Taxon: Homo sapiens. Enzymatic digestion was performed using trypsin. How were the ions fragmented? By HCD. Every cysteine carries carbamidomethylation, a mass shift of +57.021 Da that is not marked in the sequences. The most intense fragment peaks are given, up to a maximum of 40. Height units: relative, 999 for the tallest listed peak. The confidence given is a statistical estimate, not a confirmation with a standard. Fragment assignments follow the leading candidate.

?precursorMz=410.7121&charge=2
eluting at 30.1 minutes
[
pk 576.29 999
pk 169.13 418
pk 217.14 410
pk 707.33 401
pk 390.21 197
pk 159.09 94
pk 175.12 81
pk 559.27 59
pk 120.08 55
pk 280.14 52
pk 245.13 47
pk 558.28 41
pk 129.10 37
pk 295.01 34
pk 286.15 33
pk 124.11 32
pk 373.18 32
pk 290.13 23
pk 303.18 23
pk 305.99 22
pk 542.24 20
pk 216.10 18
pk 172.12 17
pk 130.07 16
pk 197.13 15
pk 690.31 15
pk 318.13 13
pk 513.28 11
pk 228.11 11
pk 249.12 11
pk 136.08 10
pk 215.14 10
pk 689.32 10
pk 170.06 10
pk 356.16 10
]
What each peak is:
immonium W: 159.09
y1: 175.12
int(SQ): 216.10
a2: 217.14
b2: 245.13
y4-17^2+: 280.14
y2-17: 286.15
int(MW-28): 290.13
y2: 303.18
int(MW): 318.13
y3-17: 373.18
y3: 390.21
y4-18: 558.28
y4-17: 559.27
y4: 576.29
y5-18: 689.32
y5-17: 690.31
y5: 707.33
Assignment: IMWSQR
How sure: probable, 90%
Other possibilities: LMWSQR [unlikely, 10%]
The I/L forms fit the peaks equally well.
Modifications: none; Molecular formula: C36H57N11O9S; Mass error: +4.3 ppm; Measured neutral mass: 819.410 Da; Residues the ladder does not order: none